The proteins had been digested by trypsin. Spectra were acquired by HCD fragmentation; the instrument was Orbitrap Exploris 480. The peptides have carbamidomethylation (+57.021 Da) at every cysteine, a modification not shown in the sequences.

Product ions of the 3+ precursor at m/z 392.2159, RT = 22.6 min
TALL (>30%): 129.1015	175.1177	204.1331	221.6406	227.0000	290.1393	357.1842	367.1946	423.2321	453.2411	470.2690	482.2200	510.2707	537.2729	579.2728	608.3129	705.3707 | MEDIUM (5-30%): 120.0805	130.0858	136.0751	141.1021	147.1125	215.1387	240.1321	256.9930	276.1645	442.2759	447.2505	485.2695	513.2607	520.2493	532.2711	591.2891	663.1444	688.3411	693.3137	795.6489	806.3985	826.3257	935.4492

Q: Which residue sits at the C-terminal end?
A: R (arginine).

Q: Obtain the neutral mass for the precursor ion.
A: Neutral mass: 1173.626 Da; formula: (m/z − 1.00728) × 3.

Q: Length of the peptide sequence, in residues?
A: A total of 10 residues.

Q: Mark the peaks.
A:
175.1177: y1+ +R
276.1645: y2+ +T
423.2321: y3+ +F
537.2729: y4+ +N
608.3129: y5+ +A
705.3707: y6+ +P
357.1842: b3+ +KNN
470.2690: b4+ +I
520.2493: y4-NH3+
591.2891: y5-NH3+
688.3411: y6-NH3+
453.2411: b4-NH3+
442.2759: a4+
120.0805: imm F

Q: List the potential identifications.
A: KNNIPANFTR (secure, 99%)

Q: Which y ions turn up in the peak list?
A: y1, y2, y3, y4, y5 and y6.

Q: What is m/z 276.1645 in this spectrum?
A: m/z 276.1645 is labelled y2+, which refers to the last 2 residues (TR), charge 1+.

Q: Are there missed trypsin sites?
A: 1 missed, following K1.

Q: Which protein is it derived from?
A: UAP56-interacting factor (FYTTD1, Q96QD9), residues 166 to 175.